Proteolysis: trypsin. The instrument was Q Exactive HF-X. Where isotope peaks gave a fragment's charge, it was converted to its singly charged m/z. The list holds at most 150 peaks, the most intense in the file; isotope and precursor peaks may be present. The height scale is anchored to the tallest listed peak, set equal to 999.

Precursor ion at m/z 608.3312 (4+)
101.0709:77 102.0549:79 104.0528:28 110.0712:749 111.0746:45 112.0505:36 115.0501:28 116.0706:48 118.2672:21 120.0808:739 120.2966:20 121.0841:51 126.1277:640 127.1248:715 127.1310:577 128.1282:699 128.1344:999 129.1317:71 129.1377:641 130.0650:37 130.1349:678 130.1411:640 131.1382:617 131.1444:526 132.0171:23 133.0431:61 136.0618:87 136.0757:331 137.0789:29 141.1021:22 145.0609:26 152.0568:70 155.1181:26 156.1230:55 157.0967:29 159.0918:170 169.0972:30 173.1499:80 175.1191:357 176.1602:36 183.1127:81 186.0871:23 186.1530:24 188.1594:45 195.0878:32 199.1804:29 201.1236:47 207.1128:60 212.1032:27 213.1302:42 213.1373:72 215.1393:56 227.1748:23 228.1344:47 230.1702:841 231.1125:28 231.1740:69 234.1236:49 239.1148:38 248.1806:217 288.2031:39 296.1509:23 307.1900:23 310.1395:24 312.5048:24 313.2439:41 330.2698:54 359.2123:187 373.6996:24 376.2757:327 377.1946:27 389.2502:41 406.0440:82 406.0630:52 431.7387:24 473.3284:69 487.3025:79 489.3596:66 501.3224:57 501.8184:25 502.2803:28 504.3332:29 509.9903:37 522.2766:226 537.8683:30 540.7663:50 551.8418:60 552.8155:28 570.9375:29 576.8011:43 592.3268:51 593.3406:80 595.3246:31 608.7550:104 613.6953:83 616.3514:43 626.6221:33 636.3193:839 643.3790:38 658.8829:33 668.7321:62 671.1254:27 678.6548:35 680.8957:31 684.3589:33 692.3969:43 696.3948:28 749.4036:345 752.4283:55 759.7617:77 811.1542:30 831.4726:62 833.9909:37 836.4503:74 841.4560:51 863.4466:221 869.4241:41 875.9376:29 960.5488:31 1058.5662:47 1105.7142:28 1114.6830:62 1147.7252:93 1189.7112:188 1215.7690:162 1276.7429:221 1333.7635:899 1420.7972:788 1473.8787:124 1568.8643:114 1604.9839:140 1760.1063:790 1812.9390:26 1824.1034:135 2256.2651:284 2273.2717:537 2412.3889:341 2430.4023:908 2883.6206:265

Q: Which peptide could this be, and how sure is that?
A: (tmt)-EYNLNFSGSSTIQEVK(tmt)R (very strong)

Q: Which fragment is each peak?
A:
m/z 175.1191: y1
m/z 501.3224: y6++
m/z 551.8418: y7++
m/z 1189.7112: y8
m/z 1276.7429: y9
m/z 1333.7635: y10
m/z 1420.7972: y11
m/z 841.4560: y13++
m/z 359.2123: b1
m/z 522.2766: b2
m/z 636.3193: b3
m/z 749.4036: b4
m/z 863.4466: b5
m/z 101.0709: Imm-Q
m/z 102.0549: Imm-E
m/z 120.0808: Imm-F
m/z 136.0757: Imm-Y
m/z 230.1702: cleaved tag
m/z 126.1277: tag reporter
m/z 127.1248: tag reporter
m/z 127.1310: tag reporter
m/z 128.1282: tag reporter
m/z 128.1344: tag reporter
m/z 129.1317: tag reporter
m/z 129.1377: tag reporter
m/z 130.1349: tag reporter
m/z 130.1411: tag reporter
m/z 131.1382: tag reporter
m/z 131.1444: tag reporter
m/z 121.0841: Imm-F isotope
m/z 137.0789: Imm-Y isotope
m/z 231.1740: cleaved tag isotope

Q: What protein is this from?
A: FAS-associated factor 1 (FAF1, Q9UNN5), residues 206 to 222.

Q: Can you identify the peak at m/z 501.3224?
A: Ion y6++ is the peak at m/z 501.3224: the last 6 residues (IQEVKR), charge 2+.

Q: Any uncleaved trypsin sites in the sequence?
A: The peptide has 1, after K16.